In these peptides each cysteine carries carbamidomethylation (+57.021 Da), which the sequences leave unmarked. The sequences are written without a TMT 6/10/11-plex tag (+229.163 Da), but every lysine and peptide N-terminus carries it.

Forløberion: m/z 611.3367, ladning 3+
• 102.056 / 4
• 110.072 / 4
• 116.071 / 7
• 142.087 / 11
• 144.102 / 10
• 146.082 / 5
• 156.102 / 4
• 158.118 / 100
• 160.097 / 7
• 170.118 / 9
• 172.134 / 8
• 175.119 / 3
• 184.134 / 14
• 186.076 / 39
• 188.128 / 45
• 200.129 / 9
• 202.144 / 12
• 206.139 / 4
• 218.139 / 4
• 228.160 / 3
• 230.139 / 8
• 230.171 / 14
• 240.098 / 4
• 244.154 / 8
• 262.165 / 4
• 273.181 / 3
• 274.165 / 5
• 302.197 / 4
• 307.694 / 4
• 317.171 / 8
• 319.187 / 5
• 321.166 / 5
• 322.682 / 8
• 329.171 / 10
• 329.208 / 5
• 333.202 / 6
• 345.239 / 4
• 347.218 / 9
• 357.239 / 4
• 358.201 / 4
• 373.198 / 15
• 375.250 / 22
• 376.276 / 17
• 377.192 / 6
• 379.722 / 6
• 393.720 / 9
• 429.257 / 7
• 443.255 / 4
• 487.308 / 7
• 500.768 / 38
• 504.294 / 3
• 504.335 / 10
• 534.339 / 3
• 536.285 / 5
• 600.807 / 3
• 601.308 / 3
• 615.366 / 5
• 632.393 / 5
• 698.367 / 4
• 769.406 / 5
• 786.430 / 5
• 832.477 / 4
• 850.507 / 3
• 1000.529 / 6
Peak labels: 500.768 = b7++; 376.276 = y1; 230.171 = intact tag; 504.335 = y2; 393.720 = b5++; 322.682 = b3++; 487.308 = y2-NH3; 1000.529 = b7; 615.366 = y3-NH3; 536.285 = b8++; 632.393 = y3; 786.430 = b5; 769.406 = b5-NH3; 102.056 = E immonium; 698.367 = b4-NH3; 443.255 = b6++; 832.477 = y5; 358.201 = b4++; 601.308 = b9++ isotope; 600.807 = b9++
Hits:
#1 REEAAVDAQ(deam)QQK: 0.99
Modifications: deamidation on Q9; Error: +2.3 ppm; Backbone bonds with an ion: 9 of 11; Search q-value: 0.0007; Observed mass: 1830.988 Da; Residues the ladder does not order: R1-E3

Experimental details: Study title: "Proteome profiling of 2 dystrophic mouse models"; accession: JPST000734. Sample source (organism): Mus musculus. Conditions of this sample: strain: C57BL/6 background; material: tibialis anterior muscle; health: mixed: healthy and Duchenne muscular dystrophy models; time: 16 weeks of age; multiplexed genotypes: wild type, mdx, mdx52 (3 mice each); fraction: IEF fraction 40. The protein sample was treated with trypsin for digestion. The mass spectrometer used was Q Exactive, with HCD as the fragmentation method.